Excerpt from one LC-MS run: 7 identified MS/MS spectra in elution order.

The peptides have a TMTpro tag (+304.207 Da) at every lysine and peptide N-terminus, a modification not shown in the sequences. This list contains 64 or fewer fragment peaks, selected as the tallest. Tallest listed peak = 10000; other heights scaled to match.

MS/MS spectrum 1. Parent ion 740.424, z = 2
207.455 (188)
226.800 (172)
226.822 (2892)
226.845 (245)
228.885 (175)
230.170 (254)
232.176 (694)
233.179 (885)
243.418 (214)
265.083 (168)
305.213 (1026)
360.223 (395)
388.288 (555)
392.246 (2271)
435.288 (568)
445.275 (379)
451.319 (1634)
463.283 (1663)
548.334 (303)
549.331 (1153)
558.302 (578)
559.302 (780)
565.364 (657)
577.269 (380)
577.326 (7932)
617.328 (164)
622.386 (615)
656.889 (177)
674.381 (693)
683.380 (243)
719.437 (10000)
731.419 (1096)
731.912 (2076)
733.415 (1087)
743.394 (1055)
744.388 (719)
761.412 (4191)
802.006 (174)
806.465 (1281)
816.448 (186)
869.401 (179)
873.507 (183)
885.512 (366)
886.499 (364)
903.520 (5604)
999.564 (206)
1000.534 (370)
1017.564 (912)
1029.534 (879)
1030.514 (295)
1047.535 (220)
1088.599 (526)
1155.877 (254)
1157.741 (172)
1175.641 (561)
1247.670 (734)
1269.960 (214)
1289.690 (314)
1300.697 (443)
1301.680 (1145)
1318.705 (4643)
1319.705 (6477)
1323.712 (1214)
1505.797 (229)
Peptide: SANPSPGNK
Estimated confidence: 0.99
Close rivals: -
Bond coverage: 8 of 8 | Residues the ladder does not order: none
Annotated peaks: 305.213 intact tag; 360.223 y4 2+; 392.246 b1; 435.288 a2; 445.275 b2-H2O; 451.319 y1; 463.283 b2; 548.334 y2-NH3; 549.331 a3; 565.364 y2; 577.326 b3; 622.386 y3; 674.381 b4; 719.437 y4; 731.419 precursor-H2O 2+; 731.912 precursor-NH3 2+; 733.415 a5; 743.394 b5-H2O; 744.388 b5-NH3; 761.412 b5; 806.465 y5; 885.512 y6-H2O; 886.499 y6-NH3; 903.520 y6; 1000.534 y7-NH3; 1017.564 y7; 1029.534 b8; 1088.599 y8

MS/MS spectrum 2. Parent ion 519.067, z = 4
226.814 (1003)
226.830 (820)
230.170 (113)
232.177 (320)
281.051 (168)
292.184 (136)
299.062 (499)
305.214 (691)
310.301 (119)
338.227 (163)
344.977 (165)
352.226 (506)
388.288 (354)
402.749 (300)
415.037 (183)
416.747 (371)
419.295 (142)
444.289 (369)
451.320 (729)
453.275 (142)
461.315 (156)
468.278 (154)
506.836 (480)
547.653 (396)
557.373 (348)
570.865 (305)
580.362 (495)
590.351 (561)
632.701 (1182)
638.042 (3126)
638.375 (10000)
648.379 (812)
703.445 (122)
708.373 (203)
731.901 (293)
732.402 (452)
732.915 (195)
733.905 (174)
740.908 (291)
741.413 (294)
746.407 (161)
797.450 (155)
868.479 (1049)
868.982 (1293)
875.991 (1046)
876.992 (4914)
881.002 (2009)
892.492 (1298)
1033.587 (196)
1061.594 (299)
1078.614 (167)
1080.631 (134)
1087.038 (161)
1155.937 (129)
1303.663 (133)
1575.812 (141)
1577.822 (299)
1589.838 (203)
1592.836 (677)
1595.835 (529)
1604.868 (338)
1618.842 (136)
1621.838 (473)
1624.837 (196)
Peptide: RIEETQKEK
Estimated confidence: 0.90
Close rivals: -
Bond coverage: 7 of 8 | Residues the ladder does not order: I2-E3
Annotated peaks: 305.214 intact tag; 338.227 y3 3+; 352.226 b3 2+; 416.747 b4 2+; 451.320 y1; 461.315 b1; 506.836 y3 2+; 557.373 b2-NH3; 570.865 y4 2+; 580.362 y2; 703.445 b3; 1061.594 b6

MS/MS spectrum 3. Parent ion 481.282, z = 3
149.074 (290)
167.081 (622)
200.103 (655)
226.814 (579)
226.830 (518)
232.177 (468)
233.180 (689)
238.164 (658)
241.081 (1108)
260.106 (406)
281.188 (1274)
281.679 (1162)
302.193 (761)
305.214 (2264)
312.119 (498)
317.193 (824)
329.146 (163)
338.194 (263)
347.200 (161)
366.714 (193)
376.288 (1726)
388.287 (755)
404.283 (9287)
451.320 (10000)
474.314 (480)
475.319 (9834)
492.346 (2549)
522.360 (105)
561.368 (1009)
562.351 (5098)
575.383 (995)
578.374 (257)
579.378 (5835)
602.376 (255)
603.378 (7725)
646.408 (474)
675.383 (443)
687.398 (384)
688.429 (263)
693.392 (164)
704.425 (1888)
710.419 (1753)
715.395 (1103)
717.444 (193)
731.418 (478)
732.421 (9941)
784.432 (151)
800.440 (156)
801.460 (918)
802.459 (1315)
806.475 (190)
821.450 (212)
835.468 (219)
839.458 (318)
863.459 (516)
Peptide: VAQEMQK
Estimated confidence: 0.99
Close rivals: -
Bond coverage: 6 of 6 | Residues the ladder does not order: none
Annotated peaks: 200.103 int AQ; 260.106 int MQ; 281.679 y2-NH3 2+; 305.214 intact tag; 329.146 int AQE; 347.200 y3-NH3 2+; 376.288 a1; 404.283 b1; 451.320 y1; 475.319 b2; 561.368 y2-H2O; 562.351 y2-NH3; 575.383 a3; 579.378 y2; 603.378 b3; 693.392 y3-NH3; 704.425 a4; 710.419 y3; 715.395 b4-NH3; 732.421 b4; 821.450 y4-H2O; 835.468 a5; 839.458 y4; 863.459 b5

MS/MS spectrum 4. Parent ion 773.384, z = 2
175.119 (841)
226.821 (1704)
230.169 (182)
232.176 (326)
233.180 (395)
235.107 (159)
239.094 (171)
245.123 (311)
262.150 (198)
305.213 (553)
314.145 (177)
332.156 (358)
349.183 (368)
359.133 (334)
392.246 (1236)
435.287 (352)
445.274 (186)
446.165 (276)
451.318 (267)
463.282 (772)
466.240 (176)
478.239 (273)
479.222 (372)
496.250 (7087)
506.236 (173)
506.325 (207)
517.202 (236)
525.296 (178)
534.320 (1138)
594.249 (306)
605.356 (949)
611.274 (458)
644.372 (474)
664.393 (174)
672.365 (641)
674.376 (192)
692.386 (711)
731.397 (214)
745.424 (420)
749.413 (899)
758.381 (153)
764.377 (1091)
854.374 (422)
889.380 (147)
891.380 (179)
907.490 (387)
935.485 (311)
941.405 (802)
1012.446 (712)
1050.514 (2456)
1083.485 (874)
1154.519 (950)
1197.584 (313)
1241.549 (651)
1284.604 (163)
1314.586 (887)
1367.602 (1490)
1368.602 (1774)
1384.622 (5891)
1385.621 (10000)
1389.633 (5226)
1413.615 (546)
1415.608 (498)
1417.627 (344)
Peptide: SAAASGWDFSSR
Estimated confidence: 0.99
Close rivals: -
Bond coverage: 11 of 11 | Residues the ladder does not order: none
Annotated peaks: 175.119 y1; 235.107 int FS; 245.123 y2-NH3; 262.150 y2; 305.213 intact tag; 332.156 y3-NH3; 349.183 y3; 359.133 int GWD; 392.246 b1; 435.287 a2; 445.274 b2-H2O; 446.165 int SGWD; 463.282 b2; 478.239 y4-H2O; 479.222 y4-NH3; 496.250 y4; 506.325 a3; 534.320 b3; 594.249 y5-NH3; 605.356 b4; 611.274 y5; 664.393 a5; 674.376 b5-H2O; 692.386 b5; 731.397 b6-H2O; 749.413 b6; 764.377 precursor-H2O 2+; 854.374 y7; 907.490 a7; 935.485 b7; 941.405 y8; 1012.446 y9; 1050.514 b8; 1083.485 y10; 1154.519 y11; 1197.584 b9; 1284.604 b10

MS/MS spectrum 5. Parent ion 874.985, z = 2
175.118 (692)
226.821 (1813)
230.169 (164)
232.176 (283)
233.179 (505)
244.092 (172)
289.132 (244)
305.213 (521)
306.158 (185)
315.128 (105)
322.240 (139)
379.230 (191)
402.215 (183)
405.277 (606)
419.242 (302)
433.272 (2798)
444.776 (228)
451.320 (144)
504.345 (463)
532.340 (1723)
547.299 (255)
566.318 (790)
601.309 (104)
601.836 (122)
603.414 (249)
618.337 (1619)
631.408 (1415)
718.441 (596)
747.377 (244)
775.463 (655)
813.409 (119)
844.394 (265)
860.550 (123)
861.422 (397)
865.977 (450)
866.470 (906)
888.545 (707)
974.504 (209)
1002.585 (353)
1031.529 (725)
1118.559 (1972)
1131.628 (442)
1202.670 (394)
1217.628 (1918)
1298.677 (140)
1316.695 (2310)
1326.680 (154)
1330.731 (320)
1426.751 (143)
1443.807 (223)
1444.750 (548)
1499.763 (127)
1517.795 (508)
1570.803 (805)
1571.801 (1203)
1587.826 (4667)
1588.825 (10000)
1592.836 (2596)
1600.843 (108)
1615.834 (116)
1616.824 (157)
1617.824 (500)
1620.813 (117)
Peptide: QVVSGLNEAQLMR
Estimated confidence: 0.99
Close rivals: -
Bond coverage: 12 of 12 | Residues the ladder does not order: none
Annotated peaks: 175.118 y1; 244.092 int NE; 289.132 y2-NH3; 305.213 intact tag; 306.158 y2; 315.128 int NEA; 402.215 y3-NH3; 405.277 a1; 419.242 y3; 433.272 b1; 504.345 a2; 532.340 b2; 547.299 y4; 601.309 y5-NH3; 603.414 a3; 618.337 y5; 631.408 b3; 718.441 b4; 747.377 y6; 775.463 b5; 844.394 y7-NH3; 860.550 a6; 861.422 y7; 865.977 precursor-H2O 2+; 866.470 precursor-NH3 2+; 888.545 b6; 974.504 y8; 1002.585 b7; 1031.529 y9; 1118.559 y10; 1131.628 b8; 1202.670 b9; 1217.628 y11; 1298.677 y12-H2O; 1316.695 y12; 1330.731 b10; 1443.807 b11

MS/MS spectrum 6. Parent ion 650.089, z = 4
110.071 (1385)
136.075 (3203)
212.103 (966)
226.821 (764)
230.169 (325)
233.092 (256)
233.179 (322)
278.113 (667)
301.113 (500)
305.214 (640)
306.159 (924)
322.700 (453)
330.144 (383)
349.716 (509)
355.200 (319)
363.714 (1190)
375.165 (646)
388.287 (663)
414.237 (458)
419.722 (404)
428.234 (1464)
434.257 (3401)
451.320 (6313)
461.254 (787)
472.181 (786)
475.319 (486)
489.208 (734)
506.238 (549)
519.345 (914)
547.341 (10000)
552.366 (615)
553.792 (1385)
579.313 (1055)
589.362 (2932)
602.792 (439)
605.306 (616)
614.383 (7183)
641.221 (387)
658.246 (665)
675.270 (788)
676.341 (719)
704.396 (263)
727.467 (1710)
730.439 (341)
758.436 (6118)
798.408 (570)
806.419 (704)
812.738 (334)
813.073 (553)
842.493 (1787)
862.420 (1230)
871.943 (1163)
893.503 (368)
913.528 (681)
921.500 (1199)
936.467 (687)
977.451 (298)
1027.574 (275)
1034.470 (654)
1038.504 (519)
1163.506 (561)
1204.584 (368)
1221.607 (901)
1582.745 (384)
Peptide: GLNHEFKEGDWAVAEMR
Estimated confidence: 0.99
Close rivals: -
Bond coverage: 13 of 16 | Residues the ladder does not order: G1-L2, A14-E15, M16-R17
Annotated peaks: 110.071 H immonium; 305.214 intact tag; 306.159 y2; 355.200 b4-NH3 2+; 363.714 b4 2+; 419.722 b5-NH3 2+; 428.234 b5 2+; 475.319 b2; 489.208 y4-NH3; 506.238 y4; 579.313 b10 3+; 589.362 b3; 605.306 y5; 676.341 y6; 798.408 y11 2+; 862.420 y7; 871.943 y12 2+; 936.467 y13 2+; 977.451 y8; 1034.470 y9; 1163.506 y10
Likely co-fragmented peptide: EIPNYNADLYK (3+, m/z 650.03): 451.320 y1; 547.341 b2; 614.383 y2; 727.467 y3; 758.436 b4; 842.493 y4; 913.528 y5; 921.500 b5; 1027.574 y6; 1221.607 b8

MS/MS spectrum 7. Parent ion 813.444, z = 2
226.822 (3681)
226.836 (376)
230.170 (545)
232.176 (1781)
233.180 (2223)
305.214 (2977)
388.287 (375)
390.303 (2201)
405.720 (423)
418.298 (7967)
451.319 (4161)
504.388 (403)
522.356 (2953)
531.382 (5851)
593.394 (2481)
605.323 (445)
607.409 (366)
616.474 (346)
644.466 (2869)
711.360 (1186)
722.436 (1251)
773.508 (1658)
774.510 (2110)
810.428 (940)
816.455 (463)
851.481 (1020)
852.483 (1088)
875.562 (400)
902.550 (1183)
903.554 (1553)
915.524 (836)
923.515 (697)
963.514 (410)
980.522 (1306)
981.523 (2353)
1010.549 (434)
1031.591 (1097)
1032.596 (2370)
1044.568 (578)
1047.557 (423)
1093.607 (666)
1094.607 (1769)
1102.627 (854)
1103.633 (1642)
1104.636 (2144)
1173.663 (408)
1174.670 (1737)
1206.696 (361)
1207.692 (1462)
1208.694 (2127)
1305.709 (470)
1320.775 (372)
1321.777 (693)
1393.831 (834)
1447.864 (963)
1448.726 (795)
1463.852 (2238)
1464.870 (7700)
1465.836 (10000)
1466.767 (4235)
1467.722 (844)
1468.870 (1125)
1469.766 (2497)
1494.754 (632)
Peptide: GGYEVLSQALER
Estimated confidence: 0.90
Close rivals: -
Bond coverage: 5 of 11 | Residues the ladder does not order: G1-Y3, Q8-R12
Annotated peaks: 305.214 intact tag; 711.360 b4; 810.428 b5; 816.455 y7; 915.524 y8; 923.515 b6; 1010.549 b7; 1044.568 y9; 1305.709 b10-NH3
Likely co-fragmented peptide: LLIEEEAAK (2+, m/z 812.49): 451.319 y1; 522.356 y2; 531.382 b2; 593.394 y3; 644.466 b3; 722.436 y4; 773.508 b4; 851.481 y5; 902.550 b5; 980.522 y6; 1031.591 b6; 1093.607 y7; 1102.627 b7; 1173.663 b8

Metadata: Proteolysis: trypsin. The spectra were recorded on Orbitrap Fusion Lumos.